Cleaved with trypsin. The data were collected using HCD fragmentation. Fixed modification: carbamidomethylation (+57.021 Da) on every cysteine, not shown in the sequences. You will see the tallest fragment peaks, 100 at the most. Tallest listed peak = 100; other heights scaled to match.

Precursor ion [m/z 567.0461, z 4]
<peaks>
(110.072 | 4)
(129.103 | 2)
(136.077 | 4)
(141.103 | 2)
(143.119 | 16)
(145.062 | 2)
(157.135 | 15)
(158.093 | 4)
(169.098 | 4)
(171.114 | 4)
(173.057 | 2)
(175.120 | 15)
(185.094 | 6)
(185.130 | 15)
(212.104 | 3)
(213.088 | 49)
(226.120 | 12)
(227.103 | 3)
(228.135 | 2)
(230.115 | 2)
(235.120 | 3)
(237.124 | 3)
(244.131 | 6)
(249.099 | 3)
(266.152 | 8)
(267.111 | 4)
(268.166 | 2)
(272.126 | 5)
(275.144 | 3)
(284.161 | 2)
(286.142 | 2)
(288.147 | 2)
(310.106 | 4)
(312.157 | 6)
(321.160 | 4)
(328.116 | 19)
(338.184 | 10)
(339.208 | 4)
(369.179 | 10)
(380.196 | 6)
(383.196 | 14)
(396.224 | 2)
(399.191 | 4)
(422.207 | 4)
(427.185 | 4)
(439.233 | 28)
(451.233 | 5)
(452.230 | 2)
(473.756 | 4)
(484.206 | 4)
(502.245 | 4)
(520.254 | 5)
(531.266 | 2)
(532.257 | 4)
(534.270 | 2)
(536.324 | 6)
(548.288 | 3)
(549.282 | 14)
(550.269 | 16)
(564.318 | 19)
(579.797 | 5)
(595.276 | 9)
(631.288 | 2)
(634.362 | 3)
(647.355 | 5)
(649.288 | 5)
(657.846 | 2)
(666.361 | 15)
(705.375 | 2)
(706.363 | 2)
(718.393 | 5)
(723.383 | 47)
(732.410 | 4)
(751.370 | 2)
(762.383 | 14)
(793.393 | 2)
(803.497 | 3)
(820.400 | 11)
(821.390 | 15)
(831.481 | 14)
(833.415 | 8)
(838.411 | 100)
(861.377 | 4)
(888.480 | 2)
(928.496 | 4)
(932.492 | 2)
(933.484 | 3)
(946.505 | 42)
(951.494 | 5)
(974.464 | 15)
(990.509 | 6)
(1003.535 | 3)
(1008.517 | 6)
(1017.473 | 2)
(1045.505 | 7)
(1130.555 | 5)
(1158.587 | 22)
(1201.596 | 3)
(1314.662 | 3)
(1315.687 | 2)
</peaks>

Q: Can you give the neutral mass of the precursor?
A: 2264.155 Da, the result of (m/z minus 1.00728) times 4.

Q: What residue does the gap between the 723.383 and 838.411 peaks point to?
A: Observed difference: 115.028. Matching residue: asparagine (N) with deamidation. Residue mass: 115.027.

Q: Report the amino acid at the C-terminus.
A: R (arginine).

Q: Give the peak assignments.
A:
y1 +R 175.120
y2 +Y 338.184
y3 +T 439.233
y5 +VQ 666.361
y6 +G 723.383
y7 +N[+0.9840] 838.411
y8 +I 951.494
y9 +G 1008.517
b2 +LA 185.130
b5 +IEH 564.318
b7 +PA 732.410
b8 +V 831.481
b9 +D 946.505
b9(2+) 473.756
b11 +PD 1158.587
b11(2+) 579.797
b13(2+) +VG 657.846
y1-17 158.093
y2-17 321.160
y3-17 422.207
y4-18 549.282
y4-17 550.269
y4-18(2+) 275.144
y6-18 705.375
y6-17 706.363
y7-18 820.400
y7-17 821.390
y8-18 933.484
y9-18 990.509
b9-18 928.496
a2 157.135
a5 536.324
internal PA-28 141.103
internal AV-28 143.119
internal N[+0.9840]G-28 145.062
internal PA 169.098
internal AV 171.114
internal N[+0.9840]G 173.057
internal DP-28 185.094
internal QT-18 212.104
internal DP 213.088
internal VQ 228.135
internal QT 230.115
internal HP 235.120
internal EH-18 249.099
internal EH 267.111
internal PAV 268.166
internal DVG 272.126
internal AVD 286.142
internal VDP 312.157
internal DPD 328.116
internal PDVG 369.179
internal IEH 380.196
internal PAVD 383.196
internal VDPD 427.185
internal AIEH 451.233
internal PAVDPD 595.276
H immonium 110.072
Y immonium 136.077

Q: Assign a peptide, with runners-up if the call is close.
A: LAIEHPAVDPDVGIN[+0.9840]GVQTYR (prob. 0.99)

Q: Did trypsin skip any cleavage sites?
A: There are none.

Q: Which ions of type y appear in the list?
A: y1, y2, y3, y5, y6, y7, y8 and y9.

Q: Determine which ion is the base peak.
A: m/z 838.411 is identified as y7, representing the last 7 residues (NGVQTYR), charge 1+.

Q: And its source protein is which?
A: Protocadherin-20 (PCDH20, Q8N6Y1), residues 228 to 248.